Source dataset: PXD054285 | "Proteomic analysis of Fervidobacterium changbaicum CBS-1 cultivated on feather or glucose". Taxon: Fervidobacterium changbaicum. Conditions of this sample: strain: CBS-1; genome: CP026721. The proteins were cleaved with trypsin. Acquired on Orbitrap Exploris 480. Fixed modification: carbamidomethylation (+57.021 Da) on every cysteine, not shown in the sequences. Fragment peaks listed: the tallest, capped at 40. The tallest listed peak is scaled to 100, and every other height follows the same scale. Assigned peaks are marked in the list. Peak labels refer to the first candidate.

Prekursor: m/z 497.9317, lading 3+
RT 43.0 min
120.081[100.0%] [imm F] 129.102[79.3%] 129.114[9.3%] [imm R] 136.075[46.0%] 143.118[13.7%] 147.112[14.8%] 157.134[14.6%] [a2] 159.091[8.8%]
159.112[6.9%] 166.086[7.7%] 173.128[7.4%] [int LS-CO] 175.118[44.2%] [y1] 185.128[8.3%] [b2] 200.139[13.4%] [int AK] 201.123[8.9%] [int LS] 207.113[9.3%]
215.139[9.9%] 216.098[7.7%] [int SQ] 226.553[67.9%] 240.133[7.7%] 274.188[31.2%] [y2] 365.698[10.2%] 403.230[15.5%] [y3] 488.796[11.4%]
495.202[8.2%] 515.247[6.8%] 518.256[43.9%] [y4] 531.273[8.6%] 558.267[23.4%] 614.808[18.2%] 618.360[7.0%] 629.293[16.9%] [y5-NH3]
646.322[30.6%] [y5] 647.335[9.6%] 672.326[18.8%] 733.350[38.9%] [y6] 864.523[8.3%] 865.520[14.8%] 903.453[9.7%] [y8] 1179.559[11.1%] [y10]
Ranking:
  IAKFEGLSQDEVR [0.99]
Theoretical neutral mass: 1490.7729 Da
Backbone bonds with an ion: 9 of 12
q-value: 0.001
Observed mass: 1490.773 Da
Residues whose order the peaks leave open: I1-A2, F4-E5, G6-L7